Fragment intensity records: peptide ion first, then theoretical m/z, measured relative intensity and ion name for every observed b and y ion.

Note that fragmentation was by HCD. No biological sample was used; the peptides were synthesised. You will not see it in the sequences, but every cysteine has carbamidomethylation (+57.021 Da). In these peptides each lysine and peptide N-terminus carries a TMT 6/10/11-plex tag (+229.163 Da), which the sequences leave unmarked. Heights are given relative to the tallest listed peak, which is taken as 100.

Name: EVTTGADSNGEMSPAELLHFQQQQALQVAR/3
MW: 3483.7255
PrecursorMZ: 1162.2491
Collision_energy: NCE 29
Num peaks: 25
175.119 2 y(1)+
359.213 2 b(1)+
458.281 2 b(2)+
559.329 1 b(3)+
657.404 1 y(6)+
660.377 1 b(4)+
727.387 3 y(12)++
785.463 1 y(7)+
788.435 1 b(6)+
903.462 3 b(7)+
913.521 1 y(8)+
989.037 1 y(17)++
990.494 1 b(8)+
1041.580 2 y(9)+
1085.020 1 b(19)++
1104.537 1 b(9)+
1162.594 100 y(20)++
1169.639 3 y(10)+
1290.601 2 b(11)+
1291.643 2 y(23)++
1316.707 5 y(11)+
1421.642 2 b(12)+
1453.766 3 y(12)+
1508.674 3 b(13)+
1566.850 1 y(13)+

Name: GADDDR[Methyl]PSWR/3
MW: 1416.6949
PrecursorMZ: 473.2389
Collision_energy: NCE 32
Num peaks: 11
175.119 7 y(1)+
273.145 4 y(4)++
358.204 28 y(5)++
415.717 100 y(6)++
437.217 5 b(6)++
448.230 2 y(3)+
529.259 4 b(8)++
545.283 13 y(4)+
588.283 36 b(4)+
622.299 4 b(9)++
703.310 5 b(5)+

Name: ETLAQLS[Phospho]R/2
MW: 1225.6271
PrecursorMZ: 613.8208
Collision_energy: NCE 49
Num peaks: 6
175.119 41 y(1)+
359.213 59 b(1)+
460.260 100 b(2)+
573.345 84 b(3)+
644.382 45 b(4)+
772.440 11 b(5)+

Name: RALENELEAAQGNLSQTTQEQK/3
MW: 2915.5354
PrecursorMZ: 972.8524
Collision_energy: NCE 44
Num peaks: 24
193.639 2 b(1)++
350.221 20 b(4)++
376.276 78 y(1)+
386.271 18 b(1)+
407.243 16 b(5)++
457.308 8 b(2)+
471.764 100 b(6)++
504.334 41 y(2)+
528.306 48 b(7)++
570.393 7 b(3)+
592.827 95 b(8)++
628.346 34 b(9)++
633.377 28 y(3)+
663.864 11 b(10)++
699.435 27 b(4)+
727.894 4 b(11)++
761.435 14 y(4)+
813.478 24 b(5)+
862.483 12 y(5)+
942.521 53 b(6)+
1055.605 14 b(7)+
1184.647 33 b(8)+
1255.684 18 b(9)+
1326.721 9 b(10)+

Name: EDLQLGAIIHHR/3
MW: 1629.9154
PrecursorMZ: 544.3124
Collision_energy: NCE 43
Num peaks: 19
175.119 32 y(1)+
225.122 12 y(3)++
281.664 3 y(4)++
312.178 21 y(2)+
338.206 1 y(5)++
359.213 9 b(1)+
373.725 1 y(6)++
449.237 25 y(3)+
474.240 100 b(2)+
562.321 23 y(4)+
587.324 45 b(3)+
675.405 9 y(5)+
715.382 41 b(4)+
746.442 6 y(6)+
803.464 21 y(7)+
828.466 4 b(5)+
885.488 10 b(6)+
916.548 6 y(8)+
956.525 6 b(7)+

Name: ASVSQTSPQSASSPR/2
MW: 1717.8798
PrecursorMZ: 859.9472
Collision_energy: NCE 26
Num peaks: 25
175.119 11 y(1)+
272.172 25 y(2)+
301.207 71 b(1)+
359.204 20 y(3)+
388.239 41 b(2)+
446.236 14 y(4)+
487.308 85 b(3)+
517.273 10 y(5)+
574.340 28 b(4)+
604.305 9 y(6)+
702.398 35 b(5)+
803.446 39 b(6)+
829.416 66 y(8)+
890.478 73 b(7)+
916.448 41 y(9)+
1017.496 48 y(10)+
1115.589 11 b(9)+
1145.555 30 y(11)+
1202.621 13 b(10)+
1232.587 100 y(12)+
1273.659 18 b(11)+
1331.655 24 y(13)+
1360.691 25 b(12)+
1418.687 63 y(14)+
1447.723 20 b(13)+